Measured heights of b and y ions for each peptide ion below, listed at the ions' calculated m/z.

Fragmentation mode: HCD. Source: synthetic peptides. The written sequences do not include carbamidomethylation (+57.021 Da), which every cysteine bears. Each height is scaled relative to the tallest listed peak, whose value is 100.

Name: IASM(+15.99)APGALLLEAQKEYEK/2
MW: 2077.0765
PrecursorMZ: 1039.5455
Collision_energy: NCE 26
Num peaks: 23
147.113 14 y1
185.128 9 b2
419.196 39 b4
439.219 14 y3
490.233 100 b5
568.261 17 y4
696.356 19 y5
715.344 20 b8
794.933 72 y14++
824.415 18 y6
828.428 30 b9
830.451 38 y15++
895.452 49 y7
941.512 14 b10
947.485 79 y17++
966.493 11 b18++
983.004 20 y18++
1024.495 57 y8
1054.597 14 b11
1137.579 43 y9
1250.663 40 y10
1363.747 37 y11
1588.858 84 y14

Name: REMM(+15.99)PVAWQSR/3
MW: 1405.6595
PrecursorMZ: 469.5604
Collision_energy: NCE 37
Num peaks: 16
175.119 31 y1
209.099 8 b3++
262.151 8 y2
282.617 17 b4++
286.151 23 b2
331.143 2 b5++
390.210 14 y3
417.191 70 b3
564.227 100 b4
576.289 33 y4
647.326 100 y5
661.280 2 b5
746.394 7 y6
760.348 2 b6
831.385 2 b7
843.447 9 y7

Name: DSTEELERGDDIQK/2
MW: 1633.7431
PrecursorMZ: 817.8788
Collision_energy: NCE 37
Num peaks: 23
147.113 24 y1
203.066 7 b2
275.171 13 y2
304.114 2 b3
388.255 8 y3
433.157 4 b4
503.282 4 y4
562.199 4 b5
601.804 1 y10++
666.326 1 y11++
716.849 1 y12++
760.365 2 y13++
831.432 4 y7
960.474 7 y8
1017.448 3 b9
1073.559 6 y9
1132.475 23 b10
1202.601 6 y10
1247.502 100 b11
1331.644 5 y11
1360.586 9 b12
1432.691 2 y12
1488.645 6 b13

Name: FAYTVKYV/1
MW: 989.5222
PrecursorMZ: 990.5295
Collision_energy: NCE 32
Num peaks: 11
219.113 65 b2
281.150 16 y2
382.176 71 b3
409.245 100 y3
483.224 87 b4
508.313 13 y4
582.292 18 b5
609.361 7 y5
710.387 9 b6
772.424 7 y6
873.451 51 b7

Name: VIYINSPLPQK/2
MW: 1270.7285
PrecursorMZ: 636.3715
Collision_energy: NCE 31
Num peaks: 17
147.113 9 y1
213.160 72 b2
275.171 4 y2
372.224 100 y3
376.223 42 b3
485.308 5 y4
489.307 4 b4
530.295 2 y9++
582.361 38 y5
603.350 1 b5
669.393 42 y6
690.382 1 b6
783.436 76 y7
787.435 4 b7
896.520 36 y8
1059.583 90 y9
1172.667 3 y10